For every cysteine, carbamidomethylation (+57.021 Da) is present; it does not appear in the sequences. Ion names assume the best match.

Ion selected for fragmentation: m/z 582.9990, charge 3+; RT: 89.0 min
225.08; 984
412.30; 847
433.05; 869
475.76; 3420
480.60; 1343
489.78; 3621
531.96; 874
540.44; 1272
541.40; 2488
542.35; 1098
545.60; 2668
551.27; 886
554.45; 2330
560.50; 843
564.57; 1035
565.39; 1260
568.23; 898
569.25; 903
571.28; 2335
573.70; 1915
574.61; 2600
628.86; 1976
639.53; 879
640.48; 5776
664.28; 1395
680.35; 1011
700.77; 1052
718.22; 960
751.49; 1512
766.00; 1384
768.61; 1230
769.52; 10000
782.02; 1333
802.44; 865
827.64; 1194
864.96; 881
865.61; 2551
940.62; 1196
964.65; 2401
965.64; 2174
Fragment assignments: 412.30: y4, 541.40: y5 +E, 640.48: y6 +V, 769.52: y7 +E, 782.02: y14++, 551.27: b5, 751.49: b7 +LS, 865.61: b8 +N, 489.78: b9++ +I, 554.45: b10++ +E, 718.22: b13++ +VEV, 545.60: b10-H2O++
Proposed peptide: ALK[Label:13C(6)15N(2)]ETLSNIEVEVSAK[Label:13C(6)15N(2)] [almost certain]
Mods: a heavy SILAC label on K3 and a heavy SILAC label on K16 | Elemental formula: C63[13C]12H131N15[15N]4O27 | Calculated mass: 1745.9746 Da | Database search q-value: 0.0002 | Protein: Large ribosomal subunit protein bL9 (rplI, A6QD54) | Species: Staphylococcus aureus | Order not fixed by the main ion series: A1-L2, K3-T5, L6-S7, S14-K16

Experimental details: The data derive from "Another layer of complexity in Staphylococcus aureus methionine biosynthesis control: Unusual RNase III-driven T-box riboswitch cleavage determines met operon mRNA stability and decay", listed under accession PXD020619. Source species: Staphylococcus aureus subsp. aureus str. Newman. The digesting enzyme was trypsin. For these spectra the fragmentation method was CID. Fragments were measured at unit resolution, so match them within 0.5 m/z.